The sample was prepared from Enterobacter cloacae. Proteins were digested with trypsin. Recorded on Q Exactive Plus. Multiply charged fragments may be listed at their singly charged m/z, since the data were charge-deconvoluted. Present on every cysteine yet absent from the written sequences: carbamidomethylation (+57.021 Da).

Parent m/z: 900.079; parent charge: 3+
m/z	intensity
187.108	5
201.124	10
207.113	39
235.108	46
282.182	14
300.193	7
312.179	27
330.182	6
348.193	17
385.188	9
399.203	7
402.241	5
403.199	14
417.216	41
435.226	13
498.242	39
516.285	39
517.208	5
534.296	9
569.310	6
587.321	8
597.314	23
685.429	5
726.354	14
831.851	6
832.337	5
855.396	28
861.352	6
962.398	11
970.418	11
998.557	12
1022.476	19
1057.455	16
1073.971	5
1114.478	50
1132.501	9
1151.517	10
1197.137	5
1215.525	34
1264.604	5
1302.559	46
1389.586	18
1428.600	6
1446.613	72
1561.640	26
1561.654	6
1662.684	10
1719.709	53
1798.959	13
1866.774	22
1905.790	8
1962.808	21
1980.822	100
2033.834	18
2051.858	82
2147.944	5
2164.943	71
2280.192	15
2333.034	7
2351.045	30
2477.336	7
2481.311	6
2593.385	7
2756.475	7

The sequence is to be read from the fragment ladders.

For the precursor at m/z 900.079 in charge state 3+, the neutral mass is 2697.215 Da.

The y ions, taken from the C-terminus, build up from water plus a proton (19.018):
y2 312.179: +293.161 = a gap that may be H + R (this step gives no order)
y(n) 498.242: +186.063 = a gap that may be W, or A + D, or E + G (this step gives no order)
y(n) 597.314: +99.072 = V
y(n) 726.354: +129.040 = E
y(n) 855.396: +129.042 = E
y(n) 970.418: +115.022 = D
y(n) 1057.455: +87.037 = S
y(n) 1114.478: +57.023 = G
y(n) 1215.525: +101.047 = T
y(n) 1302.559: +87.034 = S
y(n) 1389.586: +87.027 = S
y(n) 1446.613: +57.027 = G
y(n) 1561.640: +115.027 = D
y(n) 1662.684: +101.044 = T
y(n) 1719.709: +57.025 = G
y(n) 1866.774: +147.065 = F
y(n) 1980.822: +114.048 = a mass that would fit N, or G + G
y(n) 2051.858: +71.036 = A
y(n) 2164.943: +113.085 = L/I
y(n) 2351.045: +186.102 = a gap that may be S + V (this step gives no order)
From the last y ion to the intact peptide (MH+): 347.18 = a gap (residues unknown)

Stepping through the b ions from the N-terminus, beginning from a proton (1.007):
b2 235.108: +234.101 = a gap that may be A + Y, or F + S, or H + P (this step gives no order)
b3 348.193: +113.085 = L/I
b4 435.226: +87.033 = S
b5 534.296: +99.070 = V

Reading, N- to C-terminus: [gap 234.101]LSVLA[gap 114.048]FGTDGSSTGSDEEV[gap 186.063][gap 293.161] (unresolved stretches are given as masses). Mass does not tell L from I, so L stands for either.

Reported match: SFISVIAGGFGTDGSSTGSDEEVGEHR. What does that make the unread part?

SF weighs 234.100, for the gap of 234.101.
GG weighs 114.043, for the gap of 114.048.
GE weighs 186.064, for the gap of 186.063.
HR weighs 293.160, for the gap of 293.161.
Total: 2697.215 Da calculated, 2697.215 Da from the precursor.

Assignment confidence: 99%
Fragment ions:
187.108,int(SV)
201.124,int(IS)
207.113,a2
235.108,b2
282.182,int(ISV-H2O)
300.193,int(ISV)
312.179,y2
330.182,b3-H2O
348.193,b3
417.216,b4-H2O
435.226,b4
498.242,y4
516.285,b5-H2O
534.296,b5
597.314,y5
726.354,y6
831.851,y16++
855.396,y7
962.398,y19++
970.418,y8
1057.455,y9
1073.971,y22-H2O++
1114.478,y10
1132.501,y23++
1215.525,y11
1302.559,y12
1389.586,y13
1428.600,y14-H2O
1446.613,y14
1561.640,y15
1662.684,y16
1719.709,y17
1866.774,y18
1905.790,y19-H2O
1962.808,y20-H2O
1980.822,y20
2033.834,y21-H2O
2051.858,y21
2164.943,y22
2333.034,y24-H2O
2351.045,y24